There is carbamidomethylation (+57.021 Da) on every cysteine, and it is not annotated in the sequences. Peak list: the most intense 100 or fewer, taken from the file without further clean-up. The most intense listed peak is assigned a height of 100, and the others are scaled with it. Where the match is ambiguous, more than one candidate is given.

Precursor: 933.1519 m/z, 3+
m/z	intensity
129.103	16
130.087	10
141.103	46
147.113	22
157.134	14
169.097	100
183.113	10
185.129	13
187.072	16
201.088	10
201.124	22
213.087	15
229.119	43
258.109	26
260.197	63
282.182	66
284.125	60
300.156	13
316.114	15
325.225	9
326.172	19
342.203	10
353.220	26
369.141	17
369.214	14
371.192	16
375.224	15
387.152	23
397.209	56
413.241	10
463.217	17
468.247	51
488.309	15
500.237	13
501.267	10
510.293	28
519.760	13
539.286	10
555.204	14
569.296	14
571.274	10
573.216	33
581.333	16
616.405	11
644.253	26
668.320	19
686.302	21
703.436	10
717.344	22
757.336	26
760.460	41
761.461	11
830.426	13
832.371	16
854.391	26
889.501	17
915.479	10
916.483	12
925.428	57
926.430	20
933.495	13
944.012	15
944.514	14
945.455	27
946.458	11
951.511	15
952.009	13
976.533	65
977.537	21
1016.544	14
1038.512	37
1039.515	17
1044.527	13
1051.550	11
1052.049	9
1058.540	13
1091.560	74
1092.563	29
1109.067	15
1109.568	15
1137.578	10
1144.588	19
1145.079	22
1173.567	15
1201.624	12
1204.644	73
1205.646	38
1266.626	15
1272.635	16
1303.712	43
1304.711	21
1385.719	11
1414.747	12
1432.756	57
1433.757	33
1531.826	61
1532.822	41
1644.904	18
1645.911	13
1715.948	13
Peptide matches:
* IDPALADAEGEAIVEVLDSEGSKLDIK	99%
Modified residues: none; Calculated mass: 2796.4281 Da; Mass error: +2.1 ppm; Backbone bonds with an ion: 23 of 26; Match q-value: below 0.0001; From protein: Copper amine oxidase-like protein (Moth_2343, Q2RG10); Species: Moorella thermoacetica; Precursor neutral mass: 2796.434 Da
Labelled peaks: {"147.113": "y1", "260.197": "y2", "375.224": "y3", "488.309": "y4", "616.405": "y5", "703.436": "y6", "760.460": "y7", "889.501": "y8", "976.533": "y9", "1091.560": "y10", "1204.644": "y11", "1303.712": "y12", "1432.756": "y13", "1531.826": "y14", "1644.904": "y15", "1715.948": "y16", "951.511": "y18^2+", "1051.550": "y20^2+", "1109.067": "y21^2+", "1144.588": "y22^2+", "229.119": "b2", "326.172": "b3", "397.209": "b4", "510.293": "b5", "581.333": "b6", "1266.626": "b13", "129.103": "y1-H2O", "130.087": "y1-NH3", "1414.747": "y13-H2O", "201.124": "a2", "369.214": "a4", "141.103": "int. PA-CO", "157.134": "int. AL-CO", "169.097": "int. PA", "185.129": "int. AL", "187.072": "int. AD", "201.088": "int. AE", "213.087": "int. DP", "258.109": "int. ADA", "282.182": "int. PAL", "284.125": "int. DPA", "300.156": "int. LAD", "316.114": "int. DAE", "342.203": "int. IVE", "353.220": "int. PALA", "371.192": "int. ALAD", "387.152": "int. ADAE", "413.241": "int. EAIV", "468.247": "int. PALAD", "539.286": "int. PALADA", "761.461": "y7 13C", "952.009": "y18^2+ 13C", "977.537": "y9 13C", "1052.049": "y20^2+ 13C", "1092.563": "y10 13C", "1109.568": "y21^2+ 13C", "1205.646": "y11 13C", "1304.711": "y12 13C", "1433.757": "y13 13C", "1532.822": "y14 13C", "1645.911": "y15 13C"}

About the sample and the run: Sample from Moorella thermoacetica ATCC 39073. Sample conditions: strain: ATCC 39073. Proteins were cut into peptides with trypsin. Fragmentation was carried out by HCD, with Orbitrap Fusion Lumos as the instrument.